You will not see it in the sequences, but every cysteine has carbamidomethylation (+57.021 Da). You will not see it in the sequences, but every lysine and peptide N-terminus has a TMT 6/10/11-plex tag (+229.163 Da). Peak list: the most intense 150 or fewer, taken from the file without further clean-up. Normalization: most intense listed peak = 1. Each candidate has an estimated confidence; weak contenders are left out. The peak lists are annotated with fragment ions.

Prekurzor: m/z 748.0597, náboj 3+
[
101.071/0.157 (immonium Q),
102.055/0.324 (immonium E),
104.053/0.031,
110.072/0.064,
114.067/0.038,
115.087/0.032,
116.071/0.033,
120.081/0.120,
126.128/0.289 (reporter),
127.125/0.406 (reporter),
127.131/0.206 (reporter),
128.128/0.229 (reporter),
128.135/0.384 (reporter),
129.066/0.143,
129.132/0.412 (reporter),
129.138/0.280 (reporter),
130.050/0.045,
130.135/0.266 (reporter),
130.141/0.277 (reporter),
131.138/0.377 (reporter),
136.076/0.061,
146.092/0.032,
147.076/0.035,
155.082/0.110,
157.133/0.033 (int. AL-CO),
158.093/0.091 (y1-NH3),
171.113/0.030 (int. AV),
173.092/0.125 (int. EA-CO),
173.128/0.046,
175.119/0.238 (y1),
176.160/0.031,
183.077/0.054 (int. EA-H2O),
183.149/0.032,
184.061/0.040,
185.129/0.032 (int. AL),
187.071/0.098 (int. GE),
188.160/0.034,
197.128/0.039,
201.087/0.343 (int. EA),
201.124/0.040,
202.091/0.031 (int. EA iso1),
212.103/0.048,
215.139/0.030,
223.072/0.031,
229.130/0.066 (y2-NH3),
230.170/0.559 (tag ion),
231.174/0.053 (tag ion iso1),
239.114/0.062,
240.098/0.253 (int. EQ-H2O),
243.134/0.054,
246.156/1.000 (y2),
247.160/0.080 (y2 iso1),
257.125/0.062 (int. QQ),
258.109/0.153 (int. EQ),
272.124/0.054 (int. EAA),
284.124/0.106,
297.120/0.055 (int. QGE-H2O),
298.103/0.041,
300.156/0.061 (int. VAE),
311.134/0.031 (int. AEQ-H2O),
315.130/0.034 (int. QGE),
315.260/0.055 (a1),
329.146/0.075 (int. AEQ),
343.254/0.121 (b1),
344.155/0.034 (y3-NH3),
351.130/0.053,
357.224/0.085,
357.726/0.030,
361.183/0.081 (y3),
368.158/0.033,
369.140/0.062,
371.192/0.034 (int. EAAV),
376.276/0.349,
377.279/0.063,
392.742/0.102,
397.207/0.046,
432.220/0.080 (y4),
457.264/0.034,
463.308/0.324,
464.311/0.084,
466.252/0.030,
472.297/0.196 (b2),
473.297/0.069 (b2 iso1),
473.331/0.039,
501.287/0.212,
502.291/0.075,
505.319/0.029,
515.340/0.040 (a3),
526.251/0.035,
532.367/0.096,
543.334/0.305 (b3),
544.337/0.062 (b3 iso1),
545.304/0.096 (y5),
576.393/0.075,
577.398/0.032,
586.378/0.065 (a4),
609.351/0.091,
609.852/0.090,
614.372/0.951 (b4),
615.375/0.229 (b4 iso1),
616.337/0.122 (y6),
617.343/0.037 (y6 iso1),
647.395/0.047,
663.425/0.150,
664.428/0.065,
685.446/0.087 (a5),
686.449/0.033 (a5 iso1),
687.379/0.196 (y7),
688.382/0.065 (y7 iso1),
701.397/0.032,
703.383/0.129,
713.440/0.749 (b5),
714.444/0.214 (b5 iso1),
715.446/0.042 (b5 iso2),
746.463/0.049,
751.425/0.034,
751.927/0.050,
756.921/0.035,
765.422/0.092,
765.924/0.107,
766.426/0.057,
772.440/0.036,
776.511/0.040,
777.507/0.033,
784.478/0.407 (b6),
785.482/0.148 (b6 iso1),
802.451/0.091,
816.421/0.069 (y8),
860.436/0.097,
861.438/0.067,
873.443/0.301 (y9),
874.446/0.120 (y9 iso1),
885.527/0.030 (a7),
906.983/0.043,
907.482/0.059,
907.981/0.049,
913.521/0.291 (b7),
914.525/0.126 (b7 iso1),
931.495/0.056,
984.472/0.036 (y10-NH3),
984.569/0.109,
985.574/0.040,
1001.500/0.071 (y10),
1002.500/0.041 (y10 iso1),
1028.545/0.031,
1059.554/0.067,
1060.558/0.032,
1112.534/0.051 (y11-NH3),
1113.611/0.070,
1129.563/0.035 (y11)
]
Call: LEAAVAEAEQQGEAALADAR (confidence 0.99)
Precursor error: +5.9 ppm | Matched intensity: 71% | Cleavages seen: 18 of 19 | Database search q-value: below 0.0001 | From protein: Keratin, type II cuticular Hb5 (Krt85, Q9Z2T6) | Location: 363-382 | Organism: Mus musculus | Neutral mass: 2241.157 Da

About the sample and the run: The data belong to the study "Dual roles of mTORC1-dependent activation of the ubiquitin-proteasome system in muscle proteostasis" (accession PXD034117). Origin (species): Mus musculus. Sample conditions: material: skeletal muscle. Proteolysis: trypsin. Spectrometer: Q Exactive HF.